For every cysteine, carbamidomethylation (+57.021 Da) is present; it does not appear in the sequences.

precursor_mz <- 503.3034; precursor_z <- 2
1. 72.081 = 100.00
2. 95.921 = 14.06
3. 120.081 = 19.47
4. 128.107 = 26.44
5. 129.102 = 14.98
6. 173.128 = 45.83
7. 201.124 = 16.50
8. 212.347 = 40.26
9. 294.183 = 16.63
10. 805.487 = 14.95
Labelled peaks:
Imm-V 72.081
Imm-F 120.081
y1-H2O 129.102
a2 173.128
b2 201.124
y2 294.183
y7 805.487
Likeliest peptide: VTEIAVVFK
Probability correct: 90%
Other possibilities: none close
PTMs: none | Elemental formula: C48H80N10O13 | Matched intensity: 74% | Backbone bonds with an ion: 2 of 8 | From protein: Glucose-6-phosphate dehydrogenase (zwf, A0ACD4BAP3) | Location: 373-381 | Order not fixed by the main ion series: V1-T2, E3-V7, F8-K9

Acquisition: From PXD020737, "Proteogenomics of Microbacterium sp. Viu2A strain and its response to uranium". Derived from Microbacterium sp. Shotgun proteomics of the bacterium Microbacterium sp. Viu2A exposed to 10 µM uranyl nitrate versus an unexposed control. Cells were sampled 30 min, 4 h and 24 h after exposure, and proteins were identified against a database derived from the strain's complete genome. Proteins separated briefly by SDS-PAGE, excised as polyacrylamide bands, trypsin-digested; peptides analysed by nanoLC-MS/MS on a Q Exactive HF with a 180-min gradient. Sample details: strain: Viu2A. The protease here was trypsin. MS instrument: Q Exactive HF.